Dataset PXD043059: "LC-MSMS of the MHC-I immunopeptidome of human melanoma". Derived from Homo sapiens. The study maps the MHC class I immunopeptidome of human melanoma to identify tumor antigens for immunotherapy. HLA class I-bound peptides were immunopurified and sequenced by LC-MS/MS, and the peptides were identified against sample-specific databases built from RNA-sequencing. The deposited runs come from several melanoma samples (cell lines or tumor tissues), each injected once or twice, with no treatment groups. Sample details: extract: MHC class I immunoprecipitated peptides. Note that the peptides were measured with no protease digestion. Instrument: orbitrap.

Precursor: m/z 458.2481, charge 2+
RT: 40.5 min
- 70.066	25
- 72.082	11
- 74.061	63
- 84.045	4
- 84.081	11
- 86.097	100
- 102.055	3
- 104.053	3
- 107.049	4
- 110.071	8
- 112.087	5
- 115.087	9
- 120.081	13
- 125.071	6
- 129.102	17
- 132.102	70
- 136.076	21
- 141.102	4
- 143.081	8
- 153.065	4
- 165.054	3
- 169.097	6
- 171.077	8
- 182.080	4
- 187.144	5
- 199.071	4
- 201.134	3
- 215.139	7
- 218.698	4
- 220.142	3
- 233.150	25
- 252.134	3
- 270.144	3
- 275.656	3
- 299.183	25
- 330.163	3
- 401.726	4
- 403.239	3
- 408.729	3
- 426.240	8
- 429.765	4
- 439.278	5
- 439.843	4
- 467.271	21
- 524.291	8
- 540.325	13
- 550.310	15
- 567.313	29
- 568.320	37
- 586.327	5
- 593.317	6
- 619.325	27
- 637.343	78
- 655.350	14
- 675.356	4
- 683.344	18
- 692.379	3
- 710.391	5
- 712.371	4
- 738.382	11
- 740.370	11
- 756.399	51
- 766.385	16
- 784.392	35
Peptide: AARAPESTL
Reliability: secure
PTMs: none; Formula: C38H66N12O14; Intensity explained: 55%; Bond coverage: 5 of 8; Residues whose order the peaks leave open: A4-P5, E6-S7
Marked peaks:
  132.102 y1
  233.150 y2
  143.081 b2
  299.183 b3
  467.271 b5
  683.344 b7
  784.392 b8
  215.139 y2-H2O
  125.071 b2-H2O
  766.385 b8-H2O
  115.087 a2
  439.278 a5
  655.350 a7
  756.399 a8
  141.102 int. AP-CO
  169.097 int. AP
  70.066 imm(P)
  74.061 imm(T)
  84.045 imm(E-H2O)
  86.097 imm(L/I)
  102.055 imm(E)
  112.087 imm(R-NH3)